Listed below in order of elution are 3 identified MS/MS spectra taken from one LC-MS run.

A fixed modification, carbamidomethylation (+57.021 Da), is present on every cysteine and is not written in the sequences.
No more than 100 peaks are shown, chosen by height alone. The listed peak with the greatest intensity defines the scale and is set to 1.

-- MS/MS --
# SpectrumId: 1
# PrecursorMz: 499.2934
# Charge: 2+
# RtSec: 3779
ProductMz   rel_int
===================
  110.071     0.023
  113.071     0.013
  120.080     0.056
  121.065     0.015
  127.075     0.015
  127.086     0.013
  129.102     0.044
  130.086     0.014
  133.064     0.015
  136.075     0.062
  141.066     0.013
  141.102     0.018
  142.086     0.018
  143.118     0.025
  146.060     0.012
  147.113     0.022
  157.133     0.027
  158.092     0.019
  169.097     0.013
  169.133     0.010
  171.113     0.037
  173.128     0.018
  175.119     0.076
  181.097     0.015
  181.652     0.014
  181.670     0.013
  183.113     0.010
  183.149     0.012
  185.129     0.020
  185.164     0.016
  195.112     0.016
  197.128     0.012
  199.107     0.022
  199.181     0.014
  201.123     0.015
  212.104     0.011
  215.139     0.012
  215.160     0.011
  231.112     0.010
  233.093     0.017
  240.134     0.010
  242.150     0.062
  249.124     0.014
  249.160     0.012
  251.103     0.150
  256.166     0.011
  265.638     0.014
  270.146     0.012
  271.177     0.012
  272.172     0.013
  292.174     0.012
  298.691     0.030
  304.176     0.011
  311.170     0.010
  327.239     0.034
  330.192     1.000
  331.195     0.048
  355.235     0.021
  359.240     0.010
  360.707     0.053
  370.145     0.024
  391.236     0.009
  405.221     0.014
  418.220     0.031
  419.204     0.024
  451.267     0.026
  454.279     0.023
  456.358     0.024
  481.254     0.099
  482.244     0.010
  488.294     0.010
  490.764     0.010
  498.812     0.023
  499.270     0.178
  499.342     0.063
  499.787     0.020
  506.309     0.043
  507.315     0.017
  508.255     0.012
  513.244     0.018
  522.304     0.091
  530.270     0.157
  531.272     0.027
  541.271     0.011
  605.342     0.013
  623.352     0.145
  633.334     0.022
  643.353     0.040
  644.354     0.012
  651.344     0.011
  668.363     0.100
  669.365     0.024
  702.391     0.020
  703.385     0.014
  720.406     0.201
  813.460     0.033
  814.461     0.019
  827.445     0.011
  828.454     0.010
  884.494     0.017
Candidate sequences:
- LGALGPGGLSR (very likely, 90%)
Protein: DNA-directed RNA polymerase (rpoB, Q5PXF3)
Protein positions: 90-100
Taxon: Mycobacterium tuberculosis
Peak labels: 143.118 = a2 | 158.092 = y1-NH3 | 171.113 = b2 | 175.119 = y1 | 242.150 = b3 | 327.239 = a4 | 355.235 = b4 | 605.342 = b8-H2O | 623.352 = b8 | 643.353 = y7 | 644.354 = y7 M+1 | 884.494 = y10

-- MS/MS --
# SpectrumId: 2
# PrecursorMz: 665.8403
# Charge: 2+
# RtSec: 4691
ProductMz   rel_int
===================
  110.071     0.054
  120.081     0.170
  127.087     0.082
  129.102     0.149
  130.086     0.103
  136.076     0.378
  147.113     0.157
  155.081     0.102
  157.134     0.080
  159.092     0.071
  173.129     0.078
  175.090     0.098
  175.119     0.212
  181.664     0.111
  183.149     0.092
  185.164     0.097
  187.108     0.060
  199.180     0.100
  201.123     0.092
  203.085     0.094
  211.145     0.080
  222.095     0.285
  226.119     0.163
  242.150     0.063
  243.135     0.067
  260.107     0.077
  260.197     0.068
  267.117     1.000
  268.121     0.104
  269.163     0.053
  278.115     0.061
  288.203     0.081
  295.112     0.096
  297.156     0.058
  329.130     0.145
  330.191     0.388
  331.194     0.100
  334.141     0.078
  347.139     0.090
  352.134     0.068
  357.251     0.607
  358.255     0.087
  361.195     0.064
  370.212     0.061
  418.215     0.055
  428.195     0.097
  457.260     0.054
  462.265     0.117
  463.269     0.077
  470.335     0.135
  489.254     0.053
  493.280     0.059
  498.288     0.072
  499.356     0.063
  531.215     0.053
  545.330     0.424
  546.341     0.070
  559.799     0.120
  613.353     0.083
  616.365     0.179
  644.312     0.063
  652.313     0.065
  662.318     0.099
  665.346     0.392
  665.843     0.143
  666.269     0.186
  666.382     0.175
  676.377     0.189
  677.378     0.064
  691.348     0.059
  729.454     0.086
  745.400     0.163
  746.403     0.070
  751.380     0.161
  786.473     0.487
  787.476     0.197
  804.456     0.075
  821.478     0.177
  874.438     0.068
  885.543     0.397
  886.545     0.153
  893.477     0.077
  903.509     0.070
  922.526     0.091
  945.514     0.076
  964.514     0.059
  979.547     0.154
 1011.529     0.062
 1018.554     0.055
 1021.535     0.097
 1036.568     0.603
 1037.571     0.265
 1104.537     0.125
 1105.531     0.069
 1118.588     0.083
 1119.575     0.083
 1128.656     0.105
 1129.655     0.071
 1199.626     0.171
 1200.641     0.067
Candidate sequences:
- MYGGTSTYLPLK (near certain, 99%)
Protein: Protein translocase subunit SecY (secY, P9WGN3)
Protein positions: 255-266
Taxon: Mycobacterium tuberculosis
Peak labels: 129.102 = y1-H2O | 130.086 = y1-NH3 | 136.076 = imm. Y | 147.113 = y1 | 260.197 = y2 | 267.117 = a2 | 268.121 = a2 M+1 | 278.115 = internal-YGG | 295.112 = b2 | 352.134 = b3 | 357.251 = y3 | 358.255 = y3 M+1 | 470.335 = y4 | 616.365 = y5-NH3 | 665.843 = precursor^2 | 804.456 = y7-NH3 | 821.478 = y7 | 922.526 = y8 | 979.547 = y9 | 1018.554 = y10-H2O | 1036.568 = y10 | 1037.571 = y10 M+1 | 1199.626 = y11
Likely co-fragmented peptide: MAGSVVGLAPSTLK, charge 2, m/z 665.87; its peaks: 203.085 = b2 | 260.107 = b3 | 347.139 = b4 | 545.330 = y5 | 729.454 = y7 | 786.473 = y8 | 885.543 = y9

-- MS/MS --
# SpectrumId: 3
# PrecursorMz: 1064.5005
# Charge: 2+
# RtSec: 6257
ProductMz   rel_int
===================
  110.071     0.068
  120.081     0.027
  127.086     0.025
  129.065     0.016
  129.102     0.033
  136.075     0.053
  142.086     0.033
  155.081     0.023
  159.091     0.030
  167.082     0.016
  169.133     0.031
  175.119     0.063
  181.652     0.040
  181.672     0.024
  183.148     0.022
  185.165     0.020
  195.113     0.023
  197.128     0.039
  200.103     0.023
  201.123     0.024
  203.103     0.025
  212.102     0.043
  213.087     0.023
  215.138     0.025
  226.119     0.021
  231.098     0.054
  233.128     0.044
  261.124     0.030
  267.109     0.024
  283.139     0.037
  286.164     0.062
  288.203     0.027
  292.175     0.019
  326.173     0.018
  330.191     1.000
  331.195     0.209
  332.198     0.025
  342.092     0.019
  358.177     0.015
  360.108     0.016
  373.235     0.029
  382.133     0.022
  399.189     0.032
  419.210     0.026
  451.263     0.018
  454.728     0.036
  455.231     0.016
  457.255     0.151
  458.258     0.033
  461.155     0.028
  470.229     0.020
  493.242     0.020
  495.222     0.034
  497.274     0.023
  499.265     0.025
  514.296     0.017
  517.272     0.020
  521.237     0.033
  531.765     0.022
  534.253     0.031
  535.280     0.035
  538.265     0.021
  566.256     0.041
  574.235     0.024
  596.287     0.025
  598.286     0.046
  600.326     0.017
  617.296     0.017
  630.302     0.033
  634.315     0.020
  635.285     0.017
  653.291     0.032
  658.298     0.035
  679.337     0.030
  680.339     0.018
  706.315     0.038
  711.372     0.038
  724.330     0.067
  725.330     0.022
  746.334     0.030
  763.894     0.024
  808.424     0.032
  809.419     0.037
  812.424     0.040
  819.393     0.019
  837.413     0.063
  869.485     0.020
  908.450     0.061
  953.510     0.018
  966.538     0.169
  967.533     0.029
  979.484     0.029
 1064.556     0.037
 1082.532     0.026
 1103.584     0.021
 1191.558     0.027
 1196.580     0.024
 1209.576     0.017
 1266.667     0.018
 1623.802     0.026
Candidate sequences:
- HEDLASALAATELTEDDLVD (very likely, 90%)
Protein: SnoaL-like domain-containing protein (Rv0333, O33273)
Protein positions: 105-124
Taxon: Mycobacterium tuberculosis
Peak labels: 110.071 = imm. H | 267.109 = b2 | 382.133 = b3 | 495.222 = b4 | 531.765 = b11-H2O^2 | 538.265 = a5 | 566.256 = b5 | 596.287 = b12-H2O^2 | 635.285 = b6-H2O | 653.291 = b6 | 706.315 = b7-H2O | 724.330 = b7 | 725.330 = b7 M+1 | 809.419 = a8 | 819.393 = b8-H2O | 837.413 = b8 | 908.450 = b9 | 979.484 = b10 | 1191.558 = b12-H2O | 1209.576 = b12
Likely co-fragmented peptide: IPVSDAQLEENPYLPPYYHPGLNAPEIR, charge 3, m/z 1064.87; its peaks: 175.119 = y1 | 288.203 = y2 | 514.296 = y4 | 711.372 = b7 | 869.485 = y8 | 966.538 = y9 | 1082.532 = b10 | 1196.580 = b11 | 1266.667 = y11

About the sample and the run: The specimen is from Mycobacterium tuberculosis H37Rv. The peptides come from proteins digested with trypsin. Acquired on Orbitrap Eclipse.